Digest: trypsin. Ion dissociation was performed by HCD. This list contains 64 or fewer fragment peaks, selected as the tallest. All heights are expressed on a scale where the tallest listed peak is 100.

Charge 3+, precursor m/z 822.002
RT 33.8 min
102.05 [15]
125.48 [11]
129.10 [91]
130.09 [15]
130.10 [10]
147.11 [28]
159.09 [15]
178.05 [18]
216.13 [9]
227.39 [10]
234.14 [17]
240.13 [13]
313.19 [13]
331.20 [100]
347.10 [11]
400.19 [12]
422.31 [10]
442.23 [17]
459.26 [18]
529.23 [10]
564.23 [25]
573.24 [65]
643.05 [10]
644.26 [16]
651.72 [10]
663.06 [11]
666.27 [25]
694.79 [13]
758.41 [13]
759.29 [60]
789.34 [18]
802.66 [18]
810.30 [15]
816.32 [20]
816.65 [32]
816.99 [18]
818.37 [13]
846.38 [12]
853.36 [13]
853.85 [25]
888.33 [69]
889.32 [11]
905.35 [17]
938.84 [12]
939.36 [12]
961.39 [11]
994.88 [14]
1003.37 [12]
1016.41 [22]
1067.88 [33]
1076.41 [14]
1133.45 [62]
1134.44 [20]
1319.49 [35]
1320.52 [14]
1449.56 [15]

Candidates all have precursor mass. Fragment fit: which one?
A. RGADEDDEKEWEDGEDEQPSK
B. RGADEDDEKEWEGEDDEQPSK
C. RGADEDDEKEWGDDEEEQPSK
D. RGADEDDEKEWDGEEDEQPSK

Result: C, RGADEDDEKEWGDDEEEQPSK. The number of matched b and y ions is 15 for A, 15 for B, 17 for C and 15 for D.

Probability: 99%
Peak annotations: 102.05 is immonium E; 129.10 is y1-H2O; 130.09 is y1-NH3; 147.11 is y1; 159.09 is immonium W; 216.13 is y2-H2O; 234.14 is y2; 313.19 is y3-H2O; 331.20 is y3; 400.19 is b4; 442.23 is y4-NH3; 459.26 is y4; 529.23 is b5; 564.23 is b10-H2O(2+); 573.24 is b10(2+); 644.26 is b6; 666.27 is b11(2+); 694.79 is b12(2+); 759.29 is b7; 816.32 is prec-NH3(3+); 846.38 is y7; 853.36 is y14(2+); 888.33 is b8; 1003.37 is b17(2+); 1016.41 is b9; 1133.45 is y10